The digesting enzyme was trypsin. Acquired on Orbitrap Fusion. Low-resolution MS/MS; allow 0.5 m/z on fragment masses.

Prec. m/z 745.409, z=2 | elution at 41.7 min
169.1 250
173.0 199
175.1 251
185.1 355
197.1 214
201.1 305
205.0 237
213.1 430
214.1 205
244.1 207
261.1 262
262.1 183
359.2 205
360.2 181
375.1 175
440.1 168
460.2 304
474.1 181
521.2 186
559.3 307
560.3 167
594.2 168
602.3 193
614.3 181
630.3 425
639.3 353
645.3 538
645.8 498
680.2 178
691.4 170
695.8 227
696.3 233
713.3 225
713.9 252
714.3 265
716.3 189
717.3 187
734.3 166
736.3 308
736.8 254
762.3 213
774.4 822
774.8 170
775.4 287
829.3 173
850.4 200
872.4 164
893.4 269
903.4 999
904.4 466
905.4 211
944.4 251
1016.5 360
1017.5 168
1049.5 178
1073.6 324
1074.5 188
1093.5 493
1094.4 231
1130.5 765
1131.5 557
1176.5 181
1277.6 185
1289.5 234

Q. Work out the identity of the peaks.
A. 175.1 y1, 359.2 y3, 460.2 y4, 559.3 y5, 630.3 y6, 717.3 y7, 774.4 y8, 903.4 y9, 1016.5 y10, 1073.6 y11, 1130.5 y12, 1277.6 y13, 639.3 y13²⁺, 695.8 y14²⁺, 213.1 b2, 360.2 b3, 474.1 b5, 716.3 b7, 185.1 a2, 736.3 precursor-H2O²⁺, 904.4 y9 iso1, 1017.5 y10 iso1, 1074.5 y11 iso1

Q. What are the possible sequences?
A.
1. VLM(+15.99)GGLEGSAVTAIR - almost certain, 99%

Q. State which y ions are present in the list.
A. y1, y3, y4, y5, y6, y7, y8, y9, y10, y11, y12, y13 and y14.

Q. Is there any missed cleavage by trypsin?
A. It has none.

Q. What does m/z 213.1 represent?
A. m/z 213.1 is b2: the first 2 residues (VL), charge 1+.